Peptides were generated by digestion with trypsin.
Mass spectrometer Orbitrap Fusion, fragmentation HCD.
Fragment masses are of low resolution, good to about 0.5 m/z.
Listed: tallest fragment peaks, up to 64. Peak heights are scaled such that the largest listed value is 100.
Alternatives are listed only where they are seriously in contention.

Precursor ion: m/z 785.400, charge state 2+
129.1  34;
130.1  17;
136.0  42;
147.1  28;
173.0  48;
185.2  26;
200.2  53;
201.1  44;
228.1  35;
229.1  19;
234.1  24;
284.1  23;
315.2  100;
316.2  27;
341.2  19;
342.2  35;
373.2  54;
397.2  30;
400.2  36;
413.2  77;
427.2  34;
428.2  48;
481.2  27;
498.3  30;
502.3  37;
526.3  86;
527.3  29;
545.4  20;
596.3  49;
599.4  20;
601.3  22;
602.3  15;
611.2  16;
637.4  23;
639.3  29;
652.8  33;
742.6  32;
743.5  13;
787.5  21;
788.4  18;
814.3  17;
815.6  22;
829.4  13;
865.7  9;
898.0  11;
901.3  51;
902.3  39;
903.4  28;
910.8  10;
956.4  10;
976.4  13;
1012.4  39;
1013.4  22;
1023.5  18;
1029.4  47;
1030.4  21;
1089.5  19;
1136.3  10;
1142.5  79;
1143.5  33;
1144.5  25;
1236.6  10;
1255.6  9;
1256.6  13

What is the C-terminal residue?
It is lysine (K).

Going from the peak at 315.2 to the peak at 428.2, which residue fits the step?
The gap comes to 113.0. The residue that fits is leucine or isoleucine (L/I), residue mass 113.1.

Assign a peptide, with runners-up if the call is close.
* SLNILQSTNMAYSK - 0.99

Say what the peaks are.
- 147.1: y1
- 234.1: y2
- 397.2: y3
- 599.4: y5
- 814.3: y7
- 901.3: y8
- 1029.4: y9
- 1142.5: y10
- 1255.6: y11
- 315.2: b3
- 428.2: b4
- 129.1: y1-H2O
- 173.0: a2
- 829.4: a8
- 136.0: Imm-Y
- 1030.4: y9 M+1
- 1143.5: y10 M+1

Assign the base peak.
The ion observed at m/z 315.2 is b3. It represents the first 3 residues (SLN), charge 1+.

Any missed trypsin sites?
It has none.